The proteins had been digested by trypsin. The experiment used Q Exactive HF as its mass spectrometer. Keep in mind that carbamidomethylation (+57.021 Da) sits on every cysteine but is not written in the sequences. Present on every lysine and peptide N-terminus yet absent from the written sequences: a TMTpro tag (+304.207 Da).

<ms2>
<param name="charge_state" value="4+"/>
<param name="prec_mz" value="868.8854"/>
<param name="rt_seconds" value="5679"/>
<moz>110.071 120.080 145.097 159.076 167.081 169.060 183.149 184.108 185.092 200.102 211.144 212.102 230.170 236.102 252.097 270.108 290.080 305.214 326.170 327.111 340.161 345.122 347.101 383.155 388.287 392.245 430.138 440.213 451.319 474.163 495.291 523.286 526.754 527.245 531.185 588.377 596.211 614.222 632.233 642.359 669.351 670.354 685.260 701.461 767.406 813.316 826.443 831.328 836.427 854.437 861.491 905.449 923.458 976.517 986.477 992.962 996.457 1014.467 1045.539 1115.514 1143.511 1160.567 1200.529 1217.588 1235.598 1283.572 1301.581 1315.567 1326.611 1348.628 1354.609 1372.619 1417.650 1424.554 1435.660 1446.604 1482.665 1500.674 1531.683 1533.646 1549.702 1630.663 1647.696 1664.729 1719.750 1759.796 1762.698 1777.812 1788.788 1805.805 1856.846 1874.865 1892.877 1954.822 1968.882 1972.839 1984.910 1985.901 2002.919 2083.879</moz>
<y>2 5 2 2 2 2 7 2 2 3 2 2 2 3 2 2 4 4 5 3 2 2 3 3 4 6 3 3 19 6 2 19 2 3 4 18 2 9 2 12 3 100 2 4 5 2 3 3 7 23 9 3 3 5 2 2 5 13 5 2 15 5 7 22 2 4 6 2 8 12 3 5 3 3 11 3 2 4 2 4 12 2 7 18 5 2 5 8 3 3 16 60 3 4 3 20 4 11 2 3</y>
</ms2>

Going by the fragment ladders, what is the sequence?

The precursor ion at m/z 868.8854 carries charge 4+, so its neutral mass is 3471.512 Da.

y-ion ladder, read starting at the C-terminus, from H2O plus a proton (19.018):
y1 451.319: +432.301 = K(+304.21)
y2 588.377: +137.058 = H
y3 701.461: +113.084 = L/I
y4 861.491: +160.030 = C(+57.02)
y5 976.517: +115.026 = D
y(n) 1315.567: +339.050 = a stretch that the mass alone does not identify
y(n) 1446.604: +131.037 = M
y(n) 1533.646: +87.042 = S
y(n) 1762.698: +229.052 = possibly D + N
y(n) 1972.839: +210.141 = possibly L/I + P
Interval from the last y ion to the full peptide (MH+): 1499.68 = a stretch that the mass alone does not identify

Reading the b ions from the N-terminus, with a proton (1.007) as the start:
b1 392.245: +391.238 = S with the terminal +304.21
b2 523.286: +131.041 = M
b3 670.354: +147.068 = F
b4 767.406: +97.052 = P
b5 854.437: +87.031 = S
b6 1014.467: +160.030 = C(+57.02)
b7 1143.511: +129.044 = E
b8 1200.529: +57.018 = G
b9 1301.581: +101.052 = T
b10 1372.619: +71.038 = A
b11 1500.674: +128.055 = Q

From these steps alone: SMFPSCEGTAQ<gap 210.141><gap 229.052>SM<gap 339.050>DCLHK. Mass does not tell L from I, so L stands for either.

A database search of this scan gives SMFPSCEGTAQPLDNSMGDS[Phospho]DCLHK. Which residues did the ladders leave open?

- PL: calculated 210.137, observed 210.141
- DN: calculated 229.070, observed 229.052
- GDS[Phospho]: calculated 339.047, observed 339.050
The whole peptide comes to 3471.510 Da, against 3471.512 measured.

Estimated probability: 0.99
Assigned peaks: 110.071 (H immonium) | 120.080 (F immonium) | 159.076 (internal GT) | 167.081 (internal PS-H2O) | 183.149 (internal PL-CO) | 185.092 (internal PS) | 200.102 (internal AQ) | 211.144 (internal PL) | 290.080 (internal CE) | 305.214 (cleaved tag) | 326.170 (internal PLD) | 327.111 (internal PSC-H2O) | 345.122 (internal PSC) | 347.101 (internal CEG) | 392.245 (b1) | 440.213 (internal PLDN) | 451.319 (y1) | 474.163 (internal PSCE) | 495.291 (a2) | 523.286 (b2) | 527.245 (internal PLDNS) | 531.185 (internal PSCEG) | 588.377 (y2) | 632.233 (internal PSCEGT) | 642.359 (a3) | 670.354 (b3) | 701.461 (y3) | 767.406 (b4) | 826.443 (a5) | 836.427 (b5-H2O) | 854.437 (b5) | 861.491 (y4) | 976.517 (y5) | 986.477 (a6) | 996.457 (b6-H2O) | 1014.467 (b6) | 1045.539 (y6-H3PO4) | 1115.514 (a7) | 1143.511 (b7) | 1160.567 (y7-H3PO4) | 1200.529 (b8) | 1217.588 (y8-H3PO4) | 1283.572 (b9-H2O) | 1301.581 (b9) | 1315.567 (y8) | 1348.628 (y9-H3PO4) | 1354.609 (b10-H2O) | 1372.619 (b10) | 1435.660 (y10-H3PO4) | 1446.604 (y9) | 1482.665 (b11-H2O) | 1500.674 (b11) | 1533.646 (y10) | 1549.702 (y11-H3PO4) | 1630.663 (y11-NH3) | 1664.729 (y12-H3PO4) | 1762.698 (y12) | 1777.812 (y13-H3PO4) | 1874.865 (y14-H3PO4) | 1954.822 (y14-H2O) | 1972.839 (y14) | 2002.919 (y15-H3PO4) | 2083.879 (y15-NH3)